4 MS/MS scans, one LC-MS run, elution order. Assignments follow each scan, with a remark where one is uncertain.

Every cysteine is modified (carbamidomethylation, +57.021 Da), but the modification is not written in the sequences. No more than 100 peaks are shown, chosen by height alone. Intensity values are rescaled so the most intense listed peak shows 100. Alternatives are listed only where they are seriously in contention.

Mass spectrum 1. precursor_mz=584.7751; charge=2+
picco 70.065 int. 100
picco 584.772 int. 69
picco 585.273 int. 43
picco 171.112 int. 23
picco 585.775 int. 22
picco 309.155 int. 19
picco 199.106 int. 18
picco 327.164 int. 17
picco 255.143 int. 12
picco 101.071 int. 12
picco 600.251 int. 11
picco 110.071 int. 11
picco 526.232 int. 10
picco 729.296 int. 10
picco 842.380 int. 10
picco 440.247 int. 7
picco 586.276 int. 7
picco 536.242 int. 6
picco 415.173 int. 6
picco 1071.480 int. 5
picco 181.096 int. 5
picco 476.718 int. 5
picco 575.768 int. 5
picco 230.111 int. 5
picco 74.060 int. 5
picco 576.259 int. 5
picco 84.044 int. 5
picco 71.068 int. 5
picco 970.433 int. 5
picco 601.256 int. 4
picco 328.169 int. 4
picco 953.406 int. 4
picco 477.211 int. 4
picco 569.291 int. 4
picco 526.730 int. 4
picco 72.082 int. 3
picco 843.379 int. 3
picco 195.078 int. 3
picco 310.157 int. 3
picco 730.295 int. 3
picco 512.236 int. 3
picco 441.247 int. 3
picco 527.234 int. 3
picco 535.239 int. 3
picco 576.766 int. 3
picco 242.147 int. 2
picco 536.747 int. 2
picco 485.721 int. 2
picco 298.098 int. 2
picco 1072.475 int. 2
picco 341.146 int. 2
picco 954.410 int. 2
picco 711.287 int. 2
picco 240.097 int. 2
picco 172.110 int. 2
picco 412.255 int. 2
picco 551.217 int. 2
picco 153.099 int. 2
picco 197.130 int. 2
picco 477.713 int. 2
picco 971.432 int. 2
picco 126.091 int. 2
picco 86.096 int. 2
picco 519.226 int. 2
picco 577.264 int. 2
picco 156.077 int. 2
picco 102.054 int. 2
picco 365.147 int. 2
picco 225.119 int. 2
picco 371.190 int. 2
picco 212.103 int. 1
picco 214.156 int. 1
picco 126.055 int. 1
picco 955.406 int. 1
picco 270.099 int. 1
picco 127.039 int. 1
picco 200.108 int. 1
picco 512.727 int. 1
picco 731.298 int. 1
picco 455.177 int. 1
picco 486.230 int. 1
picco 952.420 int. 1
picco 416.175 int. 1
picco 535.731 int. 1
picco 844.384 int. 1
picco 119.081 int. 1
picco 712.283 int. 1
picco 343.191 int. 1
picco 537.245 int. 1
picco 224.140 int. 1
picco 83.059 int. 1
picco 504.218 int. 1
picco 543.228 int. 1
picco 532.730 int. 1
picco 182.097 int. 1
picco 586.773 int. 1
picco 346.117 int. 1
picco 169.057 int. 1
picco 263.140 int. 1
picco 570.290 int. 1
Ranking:
#1 PTQLEGQCHV (0.99)
Mass error: +1.2 ppm
Explained intensity: 91%
Backbone bonds with an ion: 9 of 9
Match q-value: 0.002
Specificity: one end was not made by the enzyme
Order not shown by the fragments: none
Peak annotations: 70.07 = immonium P, 71.07 = immonium P iso1, 72.08 = immonium V, 74.06 = immonium T, 84.04 = immonium E-H2O, 86.10 = immonium L/I, 101.07 = immonium Q, 102.05 = immonium E, 110.07 = immonium H, 171.11 = a2, 181.10 = b2-H2O, 182.10 = b2-H2O iso1, 199.11 = b2, 200.11 = b2 iso1, 212.10 = TQ-H2O internal, 230.11 = TQ internal, 242.15 = QL internal, 255.14 = y2, 309.16 = b3-H2O, 310.16 = b3-H2O iso1, 327.16 = b3, 328.17 = b3 iso1, 346.12 = GQC internal, 365.15 = y6++, 371.19 = QLE internal, 412.26 = a4, 415.17 = y3, 416.18 = y3 iso1, 440.25 = b4, 441.25 = b4 iso1, 476.72 = y8-H2O++, 477.21 = y8-NH3++, 477.71 = y8-NH3++ iso1, 485.72 = y8++, 526.23 = b9++, 526.73 = b9++ iso1, 527.23 = b9++ iso2, 536.24 = y9++, 536.75 = y9++ iso1, 537.25 = y9++ iso2, 543.23 = y4, 569.29 = b5, 570.29 = b5 iso1, 575.77 = prec-H2O++, 576.26 = prec-NH3++, 576.77 = prec-NH3++ iso1, 577.26 = prec-NH3++ iso2, 584.77 = prec++, 585.27 = prec++ iso1, 585.78 = prec++ iso2, 586.28 = prec++ iso3, 600.25 = y5, 601.26 = y5 iso1, 711.29 = y6-H2O, 729.30 = y6, 730.30 = y6 iso1, 731.30 = y6 iso2, 842.38 = y7, 843.38 = y7 iso1, 844.38 = y7 iso2, 952.42 = y8-H2O, 953.41 = y8-NH3, 954.41 = y8-NH3 iso1, 955.41 = y8-NH3 iso2, 970.43 = y8, 971.43 = y8 iso1, 1071.48 = y9, 1072.48 = y9 iso1

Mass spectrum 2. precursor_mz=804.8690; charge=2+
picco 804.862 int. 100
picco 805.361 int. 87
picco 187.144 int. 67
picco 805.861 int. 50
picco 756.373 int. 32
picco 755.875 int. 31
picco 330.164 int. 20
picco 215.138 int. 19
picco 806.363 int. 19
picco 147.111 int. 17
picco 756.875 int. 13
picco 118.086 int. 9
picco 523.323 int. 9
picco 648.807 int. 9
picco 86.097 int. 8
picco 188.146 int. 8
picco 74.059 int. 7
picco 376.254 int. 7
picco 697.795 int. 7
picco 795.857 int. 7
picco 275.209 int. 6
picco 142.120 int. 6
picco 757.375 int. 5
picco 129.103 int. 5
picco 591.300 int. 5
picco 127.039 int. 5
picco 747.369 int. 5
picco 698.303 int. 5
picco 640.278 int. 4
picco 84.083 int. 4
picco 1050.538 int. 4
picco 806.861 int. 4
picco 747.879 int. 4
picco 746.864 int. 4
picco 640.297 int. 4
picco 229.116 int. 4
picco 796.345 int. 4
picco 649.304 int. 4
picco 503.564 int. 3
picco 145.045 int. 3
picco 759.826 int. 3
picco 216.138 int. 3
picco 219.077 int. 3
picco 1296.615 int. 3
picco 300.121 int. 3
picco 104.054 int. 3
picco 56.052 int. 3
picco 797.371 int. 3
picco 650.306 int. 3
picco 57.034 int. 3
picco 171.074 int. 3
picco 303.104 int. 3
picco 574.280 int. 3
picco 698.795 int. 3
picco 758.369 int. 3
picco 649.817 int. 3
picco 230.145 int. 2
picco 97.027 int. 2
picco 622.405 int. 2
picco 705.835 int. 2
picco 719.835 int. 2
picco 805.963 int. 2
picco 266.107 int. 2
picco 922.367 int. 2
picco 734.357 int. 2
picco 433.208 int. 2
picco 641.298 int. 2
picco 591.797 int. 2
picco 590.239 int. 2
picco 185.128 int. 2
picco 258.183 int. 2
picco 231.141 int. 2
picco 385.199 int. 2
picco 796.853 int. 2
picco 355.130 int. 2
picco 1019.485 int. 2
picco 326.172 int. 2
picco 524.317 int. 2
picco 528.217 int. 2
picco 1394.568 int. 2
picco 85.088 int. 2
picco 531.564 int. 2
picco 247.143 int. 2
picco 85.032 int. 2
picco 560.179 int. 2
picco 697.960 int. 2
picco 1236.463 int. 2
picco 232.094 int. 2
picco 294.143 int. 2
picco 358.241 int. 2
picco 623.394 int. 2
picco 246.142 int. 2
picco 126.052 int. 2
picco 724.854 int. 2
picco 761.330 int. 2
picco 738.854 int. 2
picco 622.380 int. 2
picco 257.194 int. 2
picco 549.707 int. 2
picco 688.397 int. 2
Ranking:
#1 TIDMES[+79.9663]TEVFTKK (0.95)
Mass error: +5.0 ppm
Explained intensity: 79%
Backbone bonds with an ion: 8 of 12
Order not shown by the fragments: T1-I2, M4-E5, S6-E8
Peak annotations: 74.06 = a1, 86.10 = immonium L/I, 104.05 = immonium M, 129.10 = y1-H2O, 147.11 = y1, 187.14 = a2, 188.15 = a2 iso1, 215.14 = b2, 229.12 = ID internal, 247.14 = VF internal, 257.19 = y2-H2O, 258.18 = y2-NH3, 275.21 = y2, 330.16 = b3, 358.24 = y3-H2O, 376.25 = y3, 523.32 = y4, 590.24 = b5, 591.30 = y10-H3PO4++, 591.80 = y10-H3PO4++ iso1, 622.38 = y5, 640.28 = y10++, 648.81 = y11-H3PO4++, 649.30 = y11-H3PO4++ iso1, 697.80 = y11++, 698.30 = y11++ iso1, 755.88 = prec-H3PO4++, 756.37 = prec-H3PO4++ iso1, 756.88 = prec-H3PO4++ iso2, 757.38 = prec-H3PO4++ iso3, 795.86 = prec-H2O++, 796.35 = prec-NH3++, 796.85 = prec-NH3++ iso1, 804.86 = prec++, 805.36 = prec++ iso1, 805.86 = prec++ iso2, 806.36 = prec++ iso3, 1019.49 = y8, 1050.54 = y9-H3PO4, 1296.62 = y11-H3PO4, 1394.57 = y11

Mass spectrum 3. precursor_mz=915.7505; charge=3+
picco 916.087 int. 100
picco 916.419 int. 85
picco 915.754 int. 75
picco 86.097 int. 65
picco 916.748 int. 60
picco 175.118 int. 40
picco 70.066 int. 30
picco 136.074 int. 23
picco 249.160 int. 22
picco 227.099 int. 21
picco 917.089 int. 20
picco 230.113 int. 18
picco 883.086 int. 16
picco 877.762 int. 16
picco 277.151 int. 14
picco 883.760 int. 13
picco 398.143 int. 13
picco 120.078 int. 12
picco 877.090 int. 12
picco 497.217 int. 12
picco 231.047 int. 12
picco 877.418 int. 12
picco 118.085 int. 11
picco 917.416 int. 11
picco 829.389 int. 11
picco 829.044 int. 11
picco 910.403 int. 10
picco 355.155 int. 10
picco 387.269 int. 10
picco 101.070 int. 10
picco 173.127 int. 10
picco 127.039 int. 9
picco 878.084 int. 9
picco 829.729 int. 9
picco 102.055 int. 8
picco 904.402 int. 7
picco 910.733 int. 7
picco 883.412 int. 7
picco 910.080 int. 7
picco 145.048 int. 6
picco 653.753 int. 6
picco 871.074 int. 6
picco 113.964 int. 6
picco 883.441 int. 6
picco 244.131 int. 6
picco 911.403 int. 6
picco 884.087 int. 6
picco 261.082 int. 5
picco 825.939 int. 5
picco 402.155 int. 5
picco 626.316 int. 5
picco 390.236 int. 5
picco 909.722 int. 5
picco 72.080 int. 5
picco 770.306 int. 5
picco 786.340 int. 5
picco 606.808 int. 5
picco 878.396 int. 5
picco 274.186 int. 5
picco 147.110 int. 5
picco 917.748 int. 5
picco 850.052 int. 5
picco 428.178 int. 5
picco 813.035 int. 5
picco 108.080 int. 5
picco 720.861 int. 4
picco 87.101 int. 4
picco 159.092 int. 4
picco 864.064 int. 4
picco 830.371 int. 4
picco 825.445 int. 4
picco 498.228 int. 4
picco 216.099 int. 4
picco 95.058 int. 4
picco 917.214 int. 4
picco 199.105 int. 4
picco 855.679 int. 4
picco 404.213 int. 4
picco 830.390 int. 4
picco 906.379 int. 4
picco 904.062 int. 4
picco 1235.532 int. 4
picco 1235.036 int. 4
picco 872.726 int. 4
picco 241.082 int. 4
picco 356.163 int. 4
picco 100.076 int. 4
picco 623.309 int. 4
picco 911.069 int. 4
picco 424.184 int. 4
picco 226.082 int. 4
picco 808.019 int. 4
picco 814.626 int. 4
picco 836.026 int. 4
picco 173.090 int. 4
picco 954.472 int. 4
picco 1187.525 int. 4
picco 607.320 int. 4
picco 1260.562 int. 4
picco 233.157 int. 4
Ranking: unknown

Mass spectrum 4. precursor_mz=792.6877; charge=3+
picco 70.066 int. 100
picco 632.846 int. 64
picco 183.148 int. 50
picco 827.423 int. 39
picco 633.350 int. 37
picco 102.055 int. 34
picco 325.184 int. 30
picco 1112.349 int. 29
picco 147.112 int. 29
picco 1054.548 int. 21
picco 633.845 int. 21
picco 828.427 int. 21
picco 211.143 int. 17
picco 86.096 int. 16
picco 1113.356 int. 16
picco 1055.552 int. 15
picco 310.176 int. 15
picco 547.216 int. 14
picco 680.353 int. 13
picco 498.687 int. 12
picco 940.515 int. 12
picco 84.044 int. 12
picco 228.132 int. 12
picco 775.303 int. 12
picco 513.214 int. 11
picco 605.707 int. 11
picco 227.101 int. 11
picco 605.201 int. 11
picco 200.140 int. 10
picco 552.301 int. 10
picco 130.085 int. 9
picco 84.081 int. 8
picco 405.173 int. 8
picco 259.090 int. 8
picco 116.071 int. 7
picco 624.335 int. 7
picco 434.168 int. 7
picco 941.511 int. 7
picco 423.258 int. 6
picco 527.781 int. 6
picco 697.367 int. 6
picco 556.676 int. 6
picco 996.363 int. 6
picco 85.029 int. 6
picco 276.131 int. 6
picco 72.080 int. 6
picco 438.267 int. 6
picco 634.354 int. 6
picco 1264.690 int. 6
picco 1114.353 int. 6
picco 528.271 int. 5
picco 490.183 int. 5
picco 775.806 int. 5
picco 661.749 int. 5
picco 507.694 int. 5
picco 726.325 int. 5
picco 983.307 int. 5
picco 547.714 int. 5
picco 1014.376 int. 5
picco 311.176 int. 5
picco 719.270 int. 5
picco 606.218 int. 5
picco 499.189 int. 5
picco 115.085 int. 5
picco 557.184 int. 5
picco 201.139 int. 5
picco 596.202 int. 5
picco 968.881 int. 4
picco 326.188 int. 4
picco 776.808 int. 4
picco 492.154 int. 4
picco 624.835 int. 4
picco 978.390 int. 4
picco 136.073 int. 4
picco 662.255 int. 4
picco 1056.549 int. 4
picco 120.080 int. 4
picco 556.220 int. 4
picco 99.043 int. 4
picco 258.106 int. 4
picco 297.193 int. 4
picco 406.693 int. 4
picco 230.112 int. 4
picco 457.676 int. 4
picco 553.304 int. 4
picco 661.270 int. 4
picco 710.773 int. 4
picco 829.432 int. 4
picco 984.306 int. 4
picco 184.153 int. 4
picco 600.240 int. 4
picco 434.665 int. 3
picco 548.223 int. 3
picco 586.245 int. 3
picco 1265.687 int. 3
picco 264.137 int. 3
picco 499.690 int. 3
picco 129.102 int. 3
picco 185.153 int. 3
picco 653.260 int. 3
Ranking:
#1 M[+15.9949]EHVSS[+79.9663]SEEPINIFQEIYK (0.60)
#2 M[+15.9949]EHVSSS[+79.9663]EEPINIFQEIYK (0.25)
#3 M[+15.9949]EHVS[+79.9663]SSEEPINIFQEIYK (0.05)
The peaks do not settle the modification site.
Peak annotations for the leading candidate: 70.07 = immonium P, 72.08 = immonium V, 84.04 = immonium E-H2O, 84.08 = immonium K-NH3, 86.10 = immonium L/I, 102.06 = immonium E, 120.08 = immonium F, 129.10 = y1-H2O, 130.09 = y1-NH3, 136.07 = immonium Y, 147.11 = y1, 183.15 = PI-CO internal, 184.15 = PI-CO internal iso1, 200.14 = IN-CO internal, 211.14 = PI internal, 227.10 = EP internal, 228.13 = IN internal, 230.11 = QE-CO internal, 258.11 = QE internal, 259.09 = EE internal, 276.13 = FQ internal, 310.18 = y2, 311.18 = y2 iso1, 325.18 = PIN internal, 326.19 = PIN internal iso1, 405.17 = FQE internal, 423.26 = y3, 438.27 = PINI internal, 492.15 = b8++, 507.69 = b9-H3PO4++, 513.21 = b4, 527.78 = y8++, 552.30 = y4, 553.30 = y4 iso1, 556.22 = b10-H3PO4++, 556.68 = b9++, 596.20 = b10-H2O++, 600.24 = b5, 605.20 = b10++, 605.71 = b10++ iso1, 624.34 = y10-NH3++, 624.84 = y10-NH3++ iso1, 632.85 = y10++, 633.35 = y10++ iso1, 661.75 = b11++, 662.26 = b11++ iso1, 680.35 = y5, 697.37 = y11++, 726.33 = b13-H3PO4++, 775.30 = b13++, 775.81 = b13++ iso1, 827.42 = y6, 828.43 = y6 iso1, 829.43 = y6 iso2, 940.52 = y7, 941.51 = y7 iso1, 968.88 = b16-NH3++, 983.31 = b8, 984.31 = b8 iso1, 1014.38 = b9-H3PO4, 1054.55 = y8, 1055.55 = y8 iso1, 1056.55 = y8 iso2, 1112.35 = b9, 1113.36 = b9 iso1, 1114.35 = b9 iso2, 1264.69 = y10, 1265.69 = y10 iso1

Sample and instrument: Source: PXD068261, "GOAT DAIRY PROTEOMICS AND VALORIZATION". organism=Capra hircus. Sample conditions: strain: Murciano-Granadina; material: mature milk whey; time: full lactation; method: reversed-phase LC-MS/MS, positive mode, Q-TOF. Proteins were cut into peptides with trypsin.